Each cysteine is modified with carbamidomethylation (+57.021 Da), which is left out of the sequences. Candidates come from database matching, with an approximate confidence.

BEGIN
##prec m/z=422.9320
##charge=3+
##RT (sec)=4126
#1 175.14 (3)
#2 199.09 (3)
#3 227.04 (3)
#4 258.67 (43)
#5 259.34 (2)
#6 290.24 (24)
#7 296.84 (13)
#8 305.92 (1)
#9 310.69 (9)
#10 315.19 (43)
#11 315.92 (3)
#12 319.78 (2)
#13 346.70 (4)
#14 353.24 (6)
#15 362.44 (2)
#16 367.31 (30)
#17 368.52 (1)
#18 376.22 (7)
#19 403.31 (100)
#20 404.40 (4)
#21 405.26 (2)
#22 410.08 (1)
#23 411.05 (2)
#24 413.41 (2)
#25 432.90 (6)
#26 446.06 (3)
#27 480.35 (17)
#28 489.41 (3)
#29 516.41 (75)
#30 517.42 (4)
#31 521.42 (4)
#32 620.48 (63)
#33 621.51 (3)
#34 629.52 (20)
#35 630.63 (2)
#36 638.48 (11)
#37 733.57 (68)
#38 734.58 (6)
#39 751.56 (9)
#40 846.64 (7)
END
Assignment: EAKIPVILLDR [99%]
Modified residues: none
Formula: C58H103N15O16
Precursor error: +2.7 ppm
Explained intensity: 92%
Cleavages seen: 5 of 10
Order not shown by the fragments: E1-V6
Annotated peaks:
175.14  y1
290.24  y2
403.31  y3
516.41  y4
258.67  y4^2+
629.52  y5
315.19  y5^2+
638.48  b6
319.78  b6^2+
751.56  b7
376.22  b7^2+
432.90  b8^2+
489.41  b9^2+
521.42  b5-H2O
620.48  b6-H2O
310.69  b6-H2O^2+
733.57  b7-H2O
367.31  b7-H2O^2+
846.64  b8-H2O
480.35  b9-H2O^2+
517.42  y4 13C
621.51  b6-H2O 13C
630.63  y5 13C
734.58  b7-H2O 13C

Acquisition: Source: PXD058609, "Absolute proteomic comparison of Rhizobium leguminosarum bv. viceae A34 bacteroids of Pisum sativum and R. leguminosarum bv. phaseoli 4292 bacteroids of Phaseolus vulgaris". Digest: trypsin. Instrument used: LTQ Orbitrap. Fragmentation used: CID. MS2 resolution: low (0.5 m/z tolerance).